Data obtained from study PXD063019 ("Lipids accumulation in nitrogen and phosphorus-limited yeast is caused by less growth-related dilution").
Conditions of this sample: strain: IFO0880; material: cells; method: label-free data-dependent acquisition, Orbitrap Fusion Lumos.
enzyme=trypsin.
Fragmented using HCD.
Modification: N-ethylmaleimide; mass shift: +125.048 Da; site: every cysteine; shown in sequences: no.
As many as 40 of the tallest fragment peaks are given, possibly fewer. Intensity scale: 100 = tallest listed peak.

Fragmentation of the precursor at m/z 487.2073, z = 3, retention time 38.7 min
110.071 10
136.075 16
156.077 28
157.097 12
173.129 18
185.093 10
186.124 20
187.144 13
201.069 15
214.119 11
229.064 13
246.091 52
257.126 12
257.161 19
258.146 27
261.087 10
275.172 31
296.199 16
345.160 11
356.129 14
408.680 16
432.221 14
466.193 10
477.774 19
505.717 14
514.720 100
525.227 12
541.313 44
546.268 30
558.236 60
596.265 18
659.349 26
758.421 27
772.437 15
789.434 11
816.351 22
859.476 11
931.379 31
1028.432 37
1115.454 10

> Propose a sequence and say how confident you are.
1. MNVSPDGYAHMTH	99%

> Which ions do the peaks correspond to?
y9++ 514.720, y10++ 558.236, b2 246.091, y9 1028.432, y8 931.379, y1 156.077, y7 816.351, internal NV-CO 186.124, y5 596.265, Imm-Y 136.075, y7++ 408.680, y9-H2O++ 505.717, b2-NH3 229.064, internal SP-CO 157.097, y2 257.126, y4 525.227, internal NV 214.119, b3 345.160, Imm-H 110.071, y8++ 466.193, internal SP 185.093, y10 1115.454

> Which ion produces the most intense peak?
m/z 514.720: y9++, the last 9 residues (PDGYAHMTH), charge 2+.